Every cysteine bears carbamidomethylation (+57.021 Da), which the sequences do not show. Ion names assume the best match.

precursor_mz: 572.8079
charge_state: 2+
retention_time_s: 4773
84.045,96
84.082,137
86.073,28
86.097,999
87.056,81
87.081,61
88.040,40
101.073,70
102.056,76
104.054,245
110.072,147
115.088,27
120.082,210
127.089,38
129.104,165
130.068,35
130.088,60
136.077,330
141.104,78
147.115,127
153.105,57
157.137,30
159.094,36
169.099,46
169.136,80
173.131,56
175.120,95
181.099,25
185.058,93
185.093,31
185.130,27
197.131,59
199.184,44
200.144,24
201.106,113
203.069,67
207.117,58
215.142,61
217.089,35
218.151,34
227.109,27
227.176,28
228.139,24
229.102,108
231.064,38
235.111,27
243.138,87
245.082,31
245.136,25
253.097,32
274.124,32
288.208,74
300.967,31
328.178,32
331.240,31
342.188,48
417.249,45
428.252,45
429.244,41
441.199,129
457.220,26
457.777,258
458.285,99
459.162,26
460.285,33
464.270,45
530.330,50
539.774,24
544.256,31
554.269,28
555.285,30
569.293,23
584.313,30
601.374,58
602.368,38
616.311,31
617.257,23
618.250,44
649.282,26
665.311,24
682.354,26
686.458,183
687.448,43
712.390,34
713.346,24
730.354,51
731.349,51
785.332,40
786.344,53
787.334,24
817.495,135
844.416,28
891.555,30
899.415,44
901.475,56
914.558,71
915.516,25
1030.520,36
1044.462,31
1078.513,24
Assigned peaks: y1+ (147.12) | y2+ (218.15) | y3+ (331.24) | y4+ (460.29) | y6+ (686.46) | y7+ (817.50) | y8+ (914.56) | y8++ (457.78) | b2+ (231.06) | b4+ (459.16) | y1-H2O+ (129.10) | y1-NH3+ (130.09) | y2-H2O+ (200.14) | a1+ (88.04) | a2+ (203.07) | internal PML (342.19) | internal DPML (457.22) | immonium E-H2O (84.05) | immonium K-NH3 (84.08) | immonium L/I (86.10) | immonium E (102.06) | immonium M (104.05)
Candidate: DDPMLLELAK (prob. 0.99)
Formula: C50H85N11O17S; Calculated mass: 1143.5846 Da; Cleavages seen: 7 of 9; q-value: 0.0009; Organism: Homo sapiens; Neutral mass: 1143.601 Da; Cleavage: one end was not made by the enzyme; Residues the ladder does not order: none

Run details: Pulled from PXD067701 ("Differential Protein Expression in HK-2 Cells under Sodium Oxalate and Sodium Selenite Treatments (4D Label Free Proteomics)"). Source organism: Homo sapiens. The sample: strain: HK-2; material: cells. The peptides come from proteins digested with trypsin. Fragmentation: HCD; instrument: Q Exactive.